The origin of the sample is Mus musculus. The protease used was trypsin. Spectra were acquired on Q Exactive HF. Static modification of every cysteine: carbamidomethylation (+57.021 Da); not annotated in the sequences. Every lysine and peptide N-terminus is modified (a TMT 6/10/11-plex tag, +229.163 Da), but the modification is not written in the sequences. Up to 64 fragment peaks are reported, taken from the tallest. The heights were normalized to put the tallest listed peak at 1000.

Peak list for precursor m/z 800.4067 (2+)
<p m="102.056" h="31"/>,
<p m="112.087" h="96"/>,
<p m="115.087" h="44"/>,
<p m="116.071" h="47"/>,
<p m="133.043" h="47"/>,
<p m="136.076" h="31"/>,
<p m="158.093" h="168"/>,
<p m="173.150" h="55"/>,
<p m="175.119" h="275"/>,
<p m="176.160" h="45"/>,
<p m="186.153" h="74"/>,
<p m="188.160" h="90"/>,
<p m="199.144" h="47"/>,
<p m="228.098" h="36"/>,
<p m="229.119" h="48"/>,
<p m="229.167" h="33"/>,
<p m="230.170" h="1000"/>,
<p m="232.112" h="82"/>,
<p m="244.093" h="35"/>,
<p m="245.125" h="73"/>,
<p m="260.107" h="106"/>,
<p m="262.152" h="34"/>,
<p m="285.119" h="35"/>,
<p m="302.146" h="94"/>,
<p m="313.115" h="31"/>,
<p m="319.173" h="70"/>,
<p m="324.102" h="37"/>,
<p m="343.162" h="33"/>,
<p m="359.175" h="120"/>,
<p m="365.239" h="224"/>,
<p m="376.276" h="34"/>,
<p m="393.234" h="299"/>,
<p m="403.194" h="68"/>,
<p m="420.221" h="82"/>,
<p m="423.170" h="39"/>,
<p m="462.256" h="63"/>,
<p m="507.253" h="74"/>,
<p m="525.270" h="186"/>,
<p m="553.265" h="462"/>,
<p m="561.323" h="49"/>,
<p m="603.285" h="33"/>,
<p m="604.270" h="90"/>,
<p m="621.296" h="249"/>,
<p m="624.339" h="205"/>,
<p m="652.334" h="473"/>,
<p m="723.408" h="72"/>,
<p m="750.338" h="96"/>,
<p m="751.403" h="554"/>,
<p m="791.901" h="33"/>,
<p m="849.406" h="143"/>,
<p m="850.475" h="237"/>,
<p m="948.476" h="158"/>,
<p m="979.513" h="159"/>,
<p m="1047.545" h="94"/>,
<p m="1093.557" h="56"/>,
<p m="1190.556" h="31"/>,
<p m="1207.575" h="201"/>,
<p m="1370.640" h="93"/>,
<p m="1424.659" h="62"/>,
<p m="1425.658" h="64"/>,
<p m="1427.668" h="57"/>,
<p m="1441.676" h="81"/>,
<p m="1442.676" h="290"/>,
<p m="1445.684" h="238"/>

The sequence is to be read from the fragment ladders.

The precursor is at m/z 800.4067, its charge is 2+, and its neutral mass is 1598.799 Da.

Beginning at water plus a proton (19.018), read the y ions from the C-terminus:
y1 175.119: +156.101 = R
y2 262.152: +87.033 = S
y3 319.173: +57.021 = G
y4 420.221: +101.048 = T
y5 507.253: +87.032 = S
y6 621.296: +114.043 = N
y7 750.338: +129.042 = E
y8 849.406: +99.068 = V
y9 948.476: +99.070 = V
y10 1047.545: +99.069 = V
y11 1207.575: +160.030 = C(+57.02)
MH+ minus the last y ion: 392.23 = Y with the terminal +229.16

b fragments, read from the N-terminus, starting with one proton (1.007):
b1 393.234: +392.227 = Y with the terminal +229.16
b2 553.265: +160.031 = C(+57.02)
b3 652.334: +99.069 = V
b4 751.403: +99.069 = V
b5 850.475: +99.072 = V
b6 979.513: +129.038 = E
b7 1093.557: +114.044 = N

Peptide match YCVVVENSTGSR; calc. mass 1598.793 Da.

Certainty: 99%
Ion assignments: 102.056 -> Imm-E, 112.087 -> Imm-R-NH3, 133.043 -> Imm-C(cam), 136.076 -> Imm-Y, 158.093 -> y1-NH3, 175.119 -> y1, 199.144 -> int VV, 229.119 -> int VE, 230.170 -> whole tag, 232.112 -> int CV-CO, 244.093 -> int EN, 245.125 -> y2-NH3, 260.107 -> int CV, 262.152 -> y2, 302.146 -> y3-NH3, 319.173 -> y3, 343.162 -> int VEN, 359.175 -> int CVV, 365.239 -> a1, 393.234 -> b1, 403.194 -> y4-NH3, 420.221 -> y4, 507.253 -> y5, 525.270 -> a2, 553.265 -> b2, 603.285 -> y6-H2O, 604.270 -> y6-NH3, 621.296 -> y6, 624.339 -> a3, 652.334 -> b3, 723.408 -> a4, 750.338 -> y7, 751.403 -> b4, 849.406 -> y8, 850.475 -> b5, 948.476 -> y9, 979.513 -> b6, 1047.545 -> y10, 1093.557 -> b7, 1190.556 -> y11-NH3, 1207.575 -> y11